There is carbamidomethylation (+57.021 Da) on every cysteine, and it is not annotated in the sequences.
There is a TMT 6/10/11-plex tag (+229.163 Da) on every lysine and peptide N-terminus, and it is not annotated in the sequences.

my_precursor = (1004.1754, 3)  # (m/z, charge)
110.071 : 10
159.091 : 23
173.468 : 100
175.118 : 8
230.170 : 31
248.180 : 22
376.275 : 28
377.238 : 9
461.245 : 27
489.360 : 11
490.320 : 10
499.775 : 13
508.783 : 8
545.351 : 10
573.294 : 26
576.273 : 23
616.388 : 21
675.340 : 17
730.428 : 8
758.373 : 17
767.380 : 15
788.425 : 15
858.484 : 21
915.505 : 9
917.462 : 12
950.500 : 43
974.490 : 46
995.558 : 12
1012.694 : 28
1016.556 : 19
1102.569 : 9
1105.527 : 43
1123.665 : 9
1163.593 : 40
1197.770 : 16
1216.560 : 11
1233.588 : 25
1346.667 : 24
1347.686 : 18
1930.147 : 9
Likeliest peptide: TTIAGGQGTM(+15.99)WTTLLQMGELVDTANR - 99%
Error: -2.0 ppm | Share of listed intensity explained: 51% | From protein: DUF2433 domain-containing protein (CTHT_0043510, G0S8V0) | Position in protein: 312-337 | Species: Chaetomium thermophilum | Residues the ladder does not order: T1-I3, W11-L14, T23-N25
What each peak is: y9+ = 974.490, y10+ = 1105.527, b10+ = 1163.593, intact tag = 230.170, y4+ = 461.245, y11+ = 1233.588, y12+ = 1346.667, immonium W = 159.091, y5+ = 576.273, b7+ = 858.484, b4+ = 616.388, b9+ = 1016.556, y6+ = 675.340, y7+ = 788.425, y8+ = 917.462, y11-NH3+ = 1216.560, b3+ = 545.351, b8+ = 915.505, b6+ = 730.428, y1+ = 175.118

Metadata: Organism(s): Thermochaetoides thermophila. Recorded for this sample: strain: CGMCC 3.17990; material: mycelium; medium: CCM medium; time: 3 days growth; temperature: 30, 50 and 55 °C mixed in one TMT set; fraction: 15. The protein sample was treated with trypsin for digestion. Mass spectrometer: Q Exactive Plus. Fragmentation method: HCD.